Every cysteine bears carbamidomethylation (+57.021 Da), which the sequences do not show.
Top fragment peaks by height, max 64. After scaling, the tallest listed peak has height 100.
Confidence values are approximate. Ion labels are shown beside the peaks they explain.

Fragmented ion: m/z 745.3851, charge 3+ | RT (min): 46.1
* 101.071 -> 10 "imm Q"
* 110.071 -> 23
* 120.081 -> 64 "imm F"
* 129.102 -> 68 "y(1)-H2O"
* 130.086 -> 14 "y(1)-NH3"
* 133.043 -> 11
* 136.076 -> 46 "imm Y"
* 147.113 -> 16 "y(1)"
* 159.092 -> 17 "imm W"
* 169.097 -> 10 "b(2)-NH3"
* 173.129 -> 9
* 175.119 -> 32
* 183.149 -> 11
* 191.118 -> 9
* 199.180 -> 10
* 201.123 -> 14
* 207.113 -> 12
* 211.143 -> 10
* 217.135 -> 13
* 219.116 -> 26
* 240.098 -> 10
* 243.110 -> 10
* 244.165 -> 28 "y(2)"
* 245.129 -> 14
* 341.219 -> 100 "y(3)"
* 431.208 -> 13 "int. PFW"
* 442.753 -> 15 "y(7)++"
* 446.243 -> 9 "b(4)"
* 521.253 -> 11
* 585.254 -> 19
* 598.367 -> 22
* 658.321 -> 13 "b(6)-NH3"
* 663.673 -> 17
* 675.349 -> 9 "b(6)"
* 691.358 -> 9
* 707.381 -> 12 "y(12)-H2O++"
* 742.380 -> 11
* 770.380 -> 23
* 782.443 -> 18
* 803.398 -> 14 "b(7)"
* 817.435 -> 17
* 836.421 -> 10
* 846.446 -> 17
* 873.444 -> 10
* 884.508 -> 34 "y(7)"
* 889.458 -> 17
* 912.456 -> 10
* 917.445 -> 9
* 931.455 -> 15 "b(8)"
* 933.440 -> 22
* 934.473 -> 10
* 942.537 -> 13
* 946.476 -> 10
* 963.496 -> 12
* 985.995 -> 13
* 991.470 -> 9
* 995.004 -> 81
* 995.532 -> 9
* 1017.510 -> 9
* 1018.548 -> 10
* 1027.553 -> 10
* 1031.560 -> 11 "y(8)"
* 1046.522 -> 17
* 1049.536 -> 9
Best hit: KGPYTQQQNGTFPFWLPPK
Certainty: 0.99
Modified residues: none
Monoisotopic mass: 2233.1320 Da
Error: +0.6 ppm
Matched intensity: 44%
Cleavages seen: 9 of 18
Observed mass: 2233.133 Da
Residues the ladder does not order: K1-Y4, T5-Q6, N9-T11, P13-L16

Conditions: Conditions of this sample: run type: standard. Fragmentation by HCD. The sample consists of synthetic peptides.